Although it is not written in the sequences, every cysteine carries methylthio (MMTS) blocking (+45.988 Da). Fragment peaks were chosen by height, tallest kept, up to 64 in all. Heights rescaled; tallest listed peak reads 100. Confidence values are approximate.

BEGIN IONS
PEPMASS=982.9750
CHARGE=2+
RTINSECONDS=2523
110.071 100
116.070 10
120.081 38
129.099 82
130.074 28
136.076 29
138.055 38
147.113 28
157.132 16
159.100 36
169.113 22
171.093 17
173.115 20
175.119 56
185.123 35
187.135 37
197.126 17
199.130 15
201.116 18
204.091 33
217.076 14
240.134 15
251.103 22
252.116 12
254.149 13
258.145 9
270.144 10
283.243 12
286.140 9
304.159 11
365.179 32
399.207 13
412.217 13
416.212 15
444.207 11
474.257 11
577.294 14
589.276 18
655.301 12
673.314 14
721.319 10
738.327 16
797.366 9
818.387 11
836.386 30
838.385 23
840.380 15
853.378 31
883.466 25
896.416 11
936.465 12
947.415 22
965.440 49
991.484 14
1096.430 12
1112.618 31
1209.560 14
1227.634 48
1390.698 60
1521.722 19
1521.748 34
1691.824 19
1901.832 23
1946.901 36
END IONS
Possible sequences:
1. GTDGLMYDTKEEILSHR (99%)
Bonds covered: 8 of 16
Assigned peaks:
m/z 110.07: imm H
m/z 136.08: imm Y
m/z 175.12: y1
m/z 286.14: internal DGL
m/z 399.21: y3
m/z 416.21: a5
m/z 444.21: b5
m/z 738.33: b7
m/z 818.39: b15-H2O 2+
m/z 883.47: y7
m/z 1112.62: y9
m/z 1227.63: y10
m/z 1390.70: y11
m/z 1521.75: y12
m/z 1691.82: y14

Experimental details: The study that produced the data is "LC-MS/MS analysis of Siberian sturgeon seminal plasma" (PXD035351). The sample derives from Acipenser baerii. Sample details: material: seminal plasma; treatment: LH-RH injection. Digestion was done with trypsin. The spectra were recorded on Orbitrap Exploris 480.